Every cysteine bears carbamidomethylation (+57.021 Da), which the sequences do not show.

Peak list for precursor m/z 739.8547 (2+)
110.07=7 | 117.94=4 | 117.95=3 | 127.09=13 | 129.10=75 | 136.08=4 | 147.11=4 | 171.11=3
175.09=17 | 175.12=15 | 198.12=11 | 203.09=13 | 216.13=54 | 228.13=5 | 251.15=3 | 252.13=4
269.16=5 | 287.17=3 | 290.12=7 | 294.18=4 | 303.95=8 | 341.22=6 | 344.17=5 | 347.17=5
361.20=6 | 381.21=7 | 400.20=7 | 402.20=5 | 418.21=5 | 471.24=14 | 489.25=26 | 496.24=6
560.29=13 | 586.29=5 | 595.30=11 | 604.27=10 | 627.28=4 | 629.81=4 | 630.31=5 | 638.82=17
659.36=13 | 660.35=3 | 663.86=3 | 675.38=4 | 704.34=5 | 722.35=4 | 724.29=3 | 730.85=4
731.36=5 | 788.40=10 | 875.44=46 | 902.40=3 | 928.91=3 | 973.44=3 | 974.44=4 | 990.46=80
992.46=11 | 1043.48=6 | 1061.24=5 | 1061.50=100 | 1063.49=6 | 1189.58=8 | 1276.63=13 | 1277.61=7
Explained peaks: y(1) at 175.12 | y(2) at 361.20 | y(4) at 560.29 | y(5) at 659.36 | y(6) at 788.40 | y(7) at 875.44 | y(9) at 1061.50 | y(10) at 1189.58 | y(10)^2 at 595.30 | y(11) at 1276.63 | y(11)^2 at 638.82 | y(12)^2 at 704.34 | b(2) at 203.09 | b(3) at 290.12 | b(4) at 418.21 | b(5) at 489.25 | b(6) at 604.27 | b(10) at 990.46 | y(2)-NH3 at 344.17 | y(9)-H2O at 1043.48 | y(10)-H2O^2 at 586.29 | y(11)-H2O^2 at 629.81 | y(11)-NH3^2 at 630.31 | b(4)-H2O at 400.20 | b(5)-H2O at 471.24 | b(9)-NH3 at 902.40 | b(10)-NH3 at 973.44 | a(2) at 175.09 | precursor-H2O^2 at 730.85 | int. VA at 171.11 | int. SK-H2O at 198.12 | int. SK at 216.13 | int. SKA-H2O at 269.16 | int. SKA at 287.17 | int. MSK at 347.17 | int. SKAN[Deamidated] at 402.20 | precursor-H2O^2 iso1 at 731.36 | b(10)-NH3 iso1 at 974.44
Proposed peptide: AMSKAN[Deamidated]SEVAQWR
Reliability: very strong, 99%
Alternatives: none close
Calculated monoisotopic mass: 1477.6984 Da | Precursor error: -2.4 ppm | Explained intensity: 73% | Bond coverage: 12 of 12 | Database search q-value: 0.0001 | Order not shown by the fragments: none

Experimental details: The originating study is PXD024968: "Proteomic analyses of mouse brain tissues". Sample: Mus musculus. For digestion, trypsin was used. These are HCD spectra acquired on Q Exactive HF.